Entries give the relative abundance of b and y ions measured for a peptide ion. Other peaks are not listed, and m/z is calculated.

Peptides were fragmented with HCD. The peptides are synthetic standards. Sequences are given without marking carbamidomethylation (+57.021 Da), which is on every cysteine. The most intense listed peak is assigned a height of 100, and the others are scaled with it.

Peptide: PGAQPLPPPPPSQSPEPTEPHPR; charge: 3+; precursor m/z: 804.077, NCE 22
175.119 1 y(1)
226.119 5 b(3)
253.645 2 y(4)^2+
272.172 13 y(2)
354.177 62 b(4)
417.217 25 y(7)^2+
451.230 5 b(5)
506.283 15 y(4)
530.265 69 y(9)^2+
564.314 83 b(6)
573.781 21 y(10)^2+
635.326 2 y(5)
637.810 6 y(11)^2+
661.367 14 b(7)
729.852 4 y(13)^2+
736.374 2 y(6)
758.420 11 b(8)
778.379 22 y(14)^2+
826.905 26 y(15)^2+
833.426 33 y(7)
855.472 15 b(9)
875.431 19 y(16)^2+
923.958 100 y(17)^2+
952.525 3 b(10)
962.469 5 y(8)
980.500 3 y(18)^2+
1029.026 35 y(19)^2+
1059.522 49 y(9)
1070.029 6 b(21)^2+
1136.610 4 b(12)
1146.554 14 y(10)
1264.668 5 b(13)
1274.612 4 y(11)
1351.700 19 b(14)
1361.644 2 y(12)
1458.697 6 y(13)
1555.750 5 y(14)
1577.796 3 b(16)
1652.803 2 y(15)

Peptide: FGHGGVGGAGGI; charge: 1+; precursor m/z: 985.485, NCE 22
342.156 8 b(3)
374.203 2 y(5)
399.178 7 b(4)
431.225 5 y(6)
456.199 12 b(5)
530.293 5 y(7)
555.267 89 b(6)
587.315 16 y(8)
612.289 27 b(7)
644.336 56 y(9)
669.310 22 b(8)
740.347 78 b(9)
781.395 100 y(10)
797.369 31 b(10)
838.417 7 y(11)
854.390 32 b(11)

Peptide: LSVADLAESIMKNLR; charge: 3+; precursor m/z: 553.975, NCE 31
175.119 8 y(1)
201.123 32 b(2)
288.203 4 y(2)
402.246 8 y(3)
431.252 7 y(7)^2+
495.774 8 y(8)^2+
530.341 9 y(4)
531.292 10 y(9)^2+
587.834 24 y(10)^2+
645.348 47 y(11)^2+
661.381 16 y(5)
680.866 100 y(12)^2+
730.401 66 y(13)^2+
773.917 56 y(14)^2+
861.497 20 y(7)
990.540 16 y(8)
1061.577 18 y(9)

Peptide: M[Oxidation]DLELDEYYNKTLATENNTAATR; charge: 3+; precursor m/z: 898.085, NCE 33
175.119 14 y(1)
263.070 100 b(2)
276.167 8 y(2)
347.204 12 y(3)
376.154 89 b(3)
418.241 12 y(4)
489.236 4 y(9)^2+
505.196 34 b(4)
519.289 14 y(5)
618.280 7 b(5)
633.331 14 y(6)
695.868 6 y(13)^2+
733.307 4 b(6)
747.374 37 y(7)
752.889 5 y(14)^2+
834.421 5 y(15)^2+
858.395 4 b(14)^2+
862.350 3 b(7)
876.417 29 y(8)
915.953 7 y(16)^2+
977.465 64 y(9)
980.474 7 y(17)^2+
1025.413 3 b(8)
1037.987 12 y(18)^2+
1048.502 84 y(10)
1094.529 14 y(19)^2+
1159.051 12 y(20)^2+
1161.586 49 y(11)
1215.593 3 y(21)^2+
1262.634 51 y(12)
1273.106 2 y(22)^2+
1390.729 13 y(13)
1504.771 11 y(14)
1667.835 6 y(15)

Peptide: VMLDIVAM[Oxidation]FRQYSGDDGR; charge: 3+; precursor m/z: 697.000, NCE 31
175.119 31 y(1)
231.116 93 b(2)
232.140 92 y(2)
344.200 8 b(3)
347.167 51 y(3)
459.227 23 b(4)
519.216 8 y(5)
527.239 5 y(9)^2+
572.311 4 b(5)
600.773 9 y(10)^2+
606.248 10 y(6)
709.810 50 y(12)^2+
759.344 78 y(13)^2+
815.886 49 y(14)^2+
873.399 79 y(15)^2+
889.452 25 b(8)
929.941 100 y(16)^2+
995.461 23 y(17)^2+

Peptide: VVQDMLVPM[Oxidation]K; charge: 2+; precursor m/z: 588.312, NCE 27
147.113 24 y(1)
199.144 26 b(2)
327.203 19 b(3)
391.201 100 y(3)
489.243 15 y(8)^2+
490.269 24 y(4)
538.778 6 y(9)^2+
573.270 7 b(5)
603.353 10 y(5)
686.354 11 b(6)
734.394 18 y(6)
785.423 12 b(7)
849.421 29 y(7)
977.479 55 y(8)
1076.548 11 y(9)

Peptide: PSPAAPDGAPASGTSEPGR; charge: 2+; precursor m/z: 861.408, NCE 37
175.119 8 y(1)
185.092 28 b(2)
282.145 11 b(3)
329.193 48 y(3)
353.182 37 b(4)
424.219 19 b(5)
479.733 6 y(10)^2+
649.802 44 y(14)^2+
685.321 5 y(15)^2+
703.337 9 y(7)
790.369 13 y(8)
861.406 23 y(9)
861.410 23 b(10)
958.459 70 y(10)
1029.496 10 y(11)
1086.517 95 y(12)
1201.544 40 y(13)
1298.597 100 y(14)
1440.671 4 y(16)

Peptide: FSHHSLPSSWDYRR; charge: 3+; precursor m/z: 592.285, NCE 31
175.119 30 y(1)
247.645 36 y(3)^2+
372.167 16 b(3)
494.283 5 y(3)
509.226 4 b(4)
533.757 29 y(8)^2+
590.299 14 y(9)^2+
633.815 99 y(10)^2+
702.344 100 y(11)^2+
770.874 9 y(12)^2+

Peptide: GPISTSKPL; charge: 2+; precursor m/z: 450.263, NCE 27
132.102 6 y(1)
155.081 75 b(2)
229.155 34 y(2)
268.166 24 b(3)
355.198 10 b(4)
384.716 4 b(8)^2+
421.753 15 y(8)^2+
444.282 12 y(4)
456.245 1 b(5)
543.277 2 b(6)
545.329 24 y(5)
632.361 100 y(6)
671.372 7 b(7)
745.445 32 y(7)
768.425 2 b(8)

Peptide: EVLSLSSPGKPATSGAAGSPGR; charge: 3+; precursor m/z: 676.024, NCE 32
175.119 7 y(1)
229.118 47 b(2)
232.140 13 y(2)
329.193 11 y(3)
342.202 10 b(3)
380.191 1 y(9)^2+
416.225 6 y(4)
429.234 10 b(4)
473.247 30 y(5)
514.760 14 y(12)^2+
542.318 2 b(5)
544.284 24 y(6)
578.807 6 y(13)^2+
607.318 3 y(14)^2+
615.321 9 y(7)
655.844 70 y(15)^2+
672.342 19 y(8)
699.360 26 y(16)^2+
742.876 37 y(17)^2+
759.374 17 y(9)
799.418 17 y(18)^2+
842.934 37 y(19)^2+
849.439 2 b(19)^2+
860.422 13 y(10)
899.476 17 y(20)^2+
926.476 2 b(21)^2+
931.459 5 y(11)
1028.512 100 y(12)
1156.607 2 y(13)
1213.628 3 y(14)
1310.681 5 y(15)

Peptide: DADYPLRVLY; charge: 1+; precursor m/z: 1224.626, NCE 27
302.098 1 b(3)
465.162 1 b(4)
550.335 1 y(4)
562.214 1 b(5)
675.298 1 b(6)
760.472 7 y(6)
831.400 4 b(7)
923.535 100 y(7)
930.468 2 b(8)
1038.562 2 y(8)
1043.552 5 b(9)
1109.599 28 y(9)